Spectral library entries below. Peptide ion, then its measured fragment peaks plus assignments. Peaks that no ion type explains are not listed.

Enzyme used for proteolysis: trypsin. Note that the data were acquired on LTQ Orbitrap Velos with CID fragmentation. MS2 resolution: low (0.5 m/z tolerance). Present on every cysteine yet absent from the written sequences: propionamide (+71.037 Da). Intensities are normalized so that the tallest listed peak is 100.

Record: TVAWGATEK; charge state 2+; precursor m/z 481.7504
173.1 → 18 "a2+"
201.1 → 17 "b2+"
272.2 → 4 "b3+"
377.3 → 1 "y3+"
381.7 → 3 "y7++"
458.0 → 8 "b4+"
472.6 → 11 "parent-H2O++"
505.3 → 10 "y5+"
691.5 → 16 "y6+"
692.6 → 1 "y6+ M+1"
762.5 → 100 "y7+"
763.4 → 8 "y7+ M+1"
Confidence in the match: 99%